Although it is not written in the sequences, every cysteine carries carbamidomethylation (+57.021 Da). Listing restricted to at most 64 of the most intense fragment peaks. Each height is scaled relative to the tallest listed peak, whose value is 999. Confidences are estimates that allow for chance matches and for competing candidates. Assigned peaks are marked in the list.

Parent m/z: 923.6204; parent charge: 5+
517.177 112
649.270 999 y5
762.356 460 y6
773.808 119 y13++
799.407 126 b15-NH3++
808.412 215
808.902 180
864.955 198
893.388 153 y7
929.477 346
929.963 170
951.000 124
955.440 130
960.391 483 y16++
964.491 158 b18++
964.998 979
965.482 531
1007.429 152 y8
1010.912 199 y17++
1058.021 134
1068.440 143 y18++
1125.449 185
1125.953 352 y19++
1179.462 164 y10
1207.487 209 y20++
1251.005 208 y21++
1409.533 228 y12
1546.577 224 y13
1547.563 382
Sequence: GIHKNDKAANDHLSILEAWSYDDTPYLHDDGDNMINMDNR, probability 90%
Elemental formula: C196H293N57O69S2; Theoretical neutral mass: 4613.0612 Da; Error: +1.0 ppm; Species: Streptococcus mutans; Measured neutral mass: 4613.066 Da; Order not fixed by the main ion series: G1-A18, P25-L27, G31-D32, N36-R40

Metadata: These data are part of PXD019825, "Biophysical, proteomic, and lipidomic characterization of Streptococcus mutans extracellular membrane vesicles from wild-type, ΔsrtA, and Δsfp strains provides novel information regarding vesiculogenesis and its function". Sample: Streptococcus mutans serotype C. Sample details: material: cytoplasmic membrane; medium: Terleckyj defined medium; genotype: sfp deletion. Protein cleavage by trypsin. MS/MS acquired on Q Exactive HF.